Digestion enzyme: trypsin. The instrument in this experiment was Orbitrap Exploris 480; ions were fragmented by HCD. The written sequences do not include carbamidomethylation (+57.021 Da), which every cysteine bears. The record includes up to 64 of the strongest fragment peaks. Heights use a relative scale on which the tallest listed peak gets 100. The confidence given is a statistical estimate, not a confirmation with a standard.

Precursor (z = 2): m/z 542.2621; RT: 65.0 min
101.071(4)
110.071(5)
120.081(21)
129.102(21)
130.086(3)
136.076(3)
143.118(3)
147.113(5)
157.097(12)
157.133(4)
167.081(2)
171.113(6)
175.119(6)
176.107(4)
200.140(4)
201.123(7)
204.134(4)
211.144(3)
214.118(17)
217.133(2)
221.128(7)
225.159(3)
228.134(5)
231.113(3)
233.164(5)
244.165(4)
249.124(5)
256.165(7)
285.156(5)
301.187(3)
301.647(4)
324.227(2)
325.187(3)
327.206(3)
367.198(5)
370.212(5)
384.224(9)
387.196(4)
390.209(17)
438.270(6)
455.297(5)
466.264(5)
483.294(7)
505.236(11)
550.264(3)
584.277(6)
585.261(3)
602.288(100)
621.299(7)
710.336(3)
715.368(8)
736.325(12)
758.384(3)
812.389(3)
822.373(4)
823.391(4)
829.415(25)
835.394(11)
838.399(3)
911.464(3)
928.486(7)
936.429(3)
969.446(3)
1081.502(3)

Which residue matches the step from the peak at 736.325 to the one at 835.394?
Gap: 99.069 | Match: valine (V) | Residue mass: 99.068

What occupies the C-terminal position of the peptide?
Arginine, written R.

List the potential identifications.
FTVDAYPDR (0.99)

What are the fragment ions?
120.081: Imm-F
136.076: Imm-Y
175.119: y1
221.128: a2
231.113: b2-H2O
249.124: b2
387.196: y3
550.264: y4
621.299: y5
736.325: y6
835.394: y7

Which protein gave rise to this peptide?
Transmembrane efflux protein (RL2364, Q1MGR5, Rhizobium johnstonii), residues 277 to 285; the same sequence is also encoded elsewhere (other genes: 18).